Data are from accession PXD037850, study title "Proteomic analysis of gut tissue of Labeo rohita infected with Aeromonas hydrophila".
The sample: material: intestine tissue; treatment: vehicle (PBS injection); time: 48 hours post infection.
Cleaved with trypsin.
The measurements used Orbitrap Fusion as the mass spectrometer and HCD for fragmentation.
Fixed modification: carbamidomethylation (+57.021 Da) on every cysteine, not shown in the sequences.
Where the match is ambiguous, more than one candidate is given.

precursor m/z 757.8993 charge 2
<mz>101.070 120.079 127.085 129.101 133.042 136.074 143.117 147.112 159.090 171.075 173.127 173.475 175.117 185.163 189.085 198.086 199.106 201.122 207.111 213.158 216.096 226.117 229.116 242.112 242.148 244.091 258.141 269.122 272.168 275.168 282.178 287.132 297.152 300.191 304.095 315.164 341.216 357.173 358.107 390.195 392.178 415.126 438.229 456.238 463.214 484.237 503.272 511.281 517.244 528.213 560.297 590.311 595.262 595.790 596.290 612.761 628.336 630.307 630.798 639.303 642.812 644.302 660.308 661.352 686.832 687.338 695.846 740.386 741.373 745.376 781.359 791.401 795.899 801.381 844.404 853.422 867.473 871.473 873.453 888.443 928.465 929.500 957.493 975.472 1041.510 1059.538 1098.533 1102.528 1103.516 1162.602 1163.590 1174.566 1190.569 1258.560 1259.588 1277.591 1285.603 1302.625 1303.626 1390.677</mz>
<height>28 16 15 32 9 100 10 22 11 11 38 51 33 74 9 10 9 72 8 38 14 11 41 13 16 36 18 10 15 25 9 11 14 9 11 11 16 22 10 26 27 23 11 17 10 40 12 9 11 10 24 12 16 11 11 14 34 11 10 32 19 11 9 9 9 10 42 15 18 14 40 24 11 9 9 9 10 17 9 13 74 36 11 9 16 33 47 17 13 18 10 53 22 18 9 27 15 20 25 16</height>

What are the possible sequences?
VLQDMGLPTGLDQK
Certainty: 99%

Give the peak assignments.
{"101.070": "immonium Q", "129.101": "y1-H2O", "147.112": "y1", "185.163": "a2", "213.158": "b2", "258.141": "y2-NH3", "275.168": "y2", "304.095": "DMG internal", "341.216": "b3", "357.173": "LQD internal", "390.195": "y3", "438.229": "b4-H2O", "456.238": "b4", "484.237": "PTGLD internal", "560.297": "y5", "642.812": "y12-H2O 2+", "644.302": "b6", "661.352": "y6", "740.386": "y7-H2O", "741.373": "y7-NH3", "871.473": "y8", "1059.538": "y10", "1174.566": "y11", "1285.603": "y12-NH3", "1302.625": "y12", "1303.626": "y12 M+1"}

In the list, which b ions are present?
b2, b3, b4 and b6.

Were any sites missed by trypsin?
No.

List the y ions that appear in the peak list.
y1, y2, y3, y5, y6, y8, y10, y11 and y12.

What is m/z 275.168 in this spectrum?
mz=275.168; ion=y2; description=the last 2 residues (QK), charge 1+